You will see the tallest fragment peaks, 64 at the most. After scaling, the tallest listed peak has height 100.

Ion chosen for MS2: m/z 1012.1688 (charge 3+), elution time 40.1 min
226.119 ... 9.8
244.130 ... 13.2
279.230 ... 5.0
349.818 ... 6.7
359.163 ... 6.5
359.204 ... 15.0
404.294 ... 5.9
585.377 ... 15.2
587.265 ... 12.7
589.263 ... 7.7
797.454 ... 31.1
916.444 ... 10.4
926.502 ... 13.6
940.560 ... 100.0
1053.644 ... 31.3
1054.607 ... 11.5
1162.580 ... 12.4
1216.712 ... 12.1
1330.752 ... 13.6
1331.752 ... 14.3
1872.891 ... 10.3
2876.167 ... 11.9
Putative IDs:
1. DIDKDTIDFVPNYDDTLKEPDILPSR (0.90)
Modifications: none; Monoisotopic mass: 3033.4819 Da; Precursor mass error: +0.9 ppm; Intensity explained: 37%; Backbone bonds with an ion: 8 of 25; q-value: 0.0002; Species: Helicobacter pylori; Neutral mass: 3033.485 Da
Ions assigned:
y3 +PSR	359.204
y5 +IL	585.377
y7 +PD	797.454
y8 +E	926.502
y9 +K	1054.607
y16	1872.891
b5	587.265
b8 +TID	916.444
b10 +FV	1162.580
int(DKD)	359.163

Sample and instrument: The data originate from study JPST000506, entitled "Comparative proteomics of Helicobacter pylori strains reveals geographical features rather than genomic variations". The sample: organism: Helicobacter pylori. Digestion of the proteins employed trypsin.